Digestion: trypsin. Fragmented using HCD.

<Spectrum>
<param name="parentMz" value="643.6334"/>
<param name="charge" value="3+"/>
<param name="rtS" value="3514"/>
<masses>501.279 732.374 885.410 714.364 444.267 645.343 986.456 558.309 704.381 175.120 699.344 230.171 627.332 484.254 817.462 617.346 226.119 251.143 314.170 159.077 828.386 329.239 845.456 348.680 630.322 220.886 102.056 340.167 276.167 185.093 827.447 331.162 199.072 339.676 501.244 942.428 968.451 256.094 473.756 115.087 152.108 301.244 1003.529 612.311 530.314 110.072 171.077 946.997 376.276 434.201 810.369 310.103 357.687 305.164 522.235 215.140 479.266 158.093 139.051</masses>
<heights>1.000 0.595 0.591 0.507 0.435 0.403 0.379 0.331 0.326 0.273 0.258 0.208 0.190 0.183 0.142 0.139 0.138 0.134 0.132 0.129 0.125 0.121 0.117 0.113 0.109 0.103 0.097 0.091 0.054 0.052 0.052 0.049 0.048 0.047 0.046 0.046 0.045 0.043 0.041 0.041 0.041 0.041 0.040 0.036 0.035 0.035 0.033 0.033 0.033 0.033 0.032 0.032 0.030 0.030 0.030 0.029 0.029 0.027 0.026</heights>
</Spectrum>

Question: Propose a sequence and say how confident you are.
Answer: [+229.1629]-VDNSSLTGES[+79.9663]EPQTR (prob. 99%)

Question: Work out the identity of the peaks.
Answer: y1 = 175.120, y2 = 276.167, y4 = 501.279, y4^2+ = 251.143, y5 = 630.322, b1 = 329.239, b2 = 444.267, b3 = 558.309, b4 = 645.343, b5 = 732.374, b6 = 845.456, b8 = 1003.529, y1-NH3 = 158.093, y4-NH3 = 484.254, y5-H2O = 612.311, y6-H3PO4 = 699.344, y7-H3PO4 = 828.386, y8-H3PO4 = 885.410, y9-H3PO4 = 986.456, b4-H2O = 627.332, b5-H2O = 714.364, b6-H2O = 827.447, a1 = 301.244, a3 = 530.314, a4 = 617.346, a5 = 704.381, a6 = 817.462, int. TG = 159.077, int. LT = 215.140, int. PQ = 226.119, immonium E = 102.056, cleaved tag = 230.171